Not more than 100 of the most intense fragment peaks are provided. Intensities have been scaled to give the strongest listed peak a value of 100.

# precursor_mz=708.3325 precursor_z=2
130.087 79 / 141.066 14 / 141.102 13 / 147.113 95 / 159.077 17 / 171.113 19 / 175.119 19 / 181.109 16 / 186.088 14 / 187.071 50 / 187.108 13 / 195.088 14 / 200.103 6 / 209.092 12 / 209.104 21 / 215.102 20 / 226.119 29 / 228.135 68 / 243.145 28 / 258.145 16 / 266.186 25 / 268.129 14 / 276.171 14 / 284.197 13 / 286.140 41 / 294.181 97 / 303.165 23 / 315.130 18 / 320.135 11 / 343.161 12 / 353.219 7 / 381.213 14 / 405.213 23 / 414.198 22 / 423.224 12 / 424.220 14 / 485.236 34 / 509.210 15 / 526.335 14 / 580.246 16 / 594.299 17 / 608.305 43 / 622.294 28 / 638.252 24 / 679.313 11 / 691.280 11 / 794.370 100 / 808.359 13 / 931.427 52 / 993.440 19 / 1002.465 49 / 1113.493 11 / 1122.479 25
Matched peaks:
130.087: y1-NH3
147.113: y1
159.077: a2
181.109: internal AH-CO
186.088: internal GQ
187.071: b2
187.108: internal DV-CO
195.088: internal HG
200.103: internal QA
209.104: internal AH
215.102: internal DV
228.135: internal VQ
258.145: a3
268.129: b3-H2O
276.171: y2-H2O
286.140: b3
294.181: y2
315.130: internal EGQ
343.161: internal DVQ
405.213: y3-H2O
414.198: b4
423.224: y3
485.236: b5
594.299: a6
608.305: y5
622.294: b6
679.313: b7
794.370: y7
808.359: b8
931.427: y8
993.440: b10
1002.465: y9
1113.493: y10-NH3
1122.479: b11
Candidates, best first:
- ADVQAHGEGQEFK, probability 0.99
Chemical formula: C60H90N18O22 | Monoisotopic mass: 1414.6477 Da | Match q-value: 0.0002 | Neutral mass: 1414.650 Da

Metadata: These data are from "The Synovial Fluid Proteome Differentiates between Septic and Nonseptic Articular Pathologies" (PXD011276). Source organism: Equus caballus. Sample conditions: material: synovial fluid; health: healthy; collection: post mortem, abattoir; extract: ProteoMiner low-abundance protein enrichment, on-bead tryptic digest. Cleavage enzyme: trypsin. What were the spectra measured on? Q Exactive.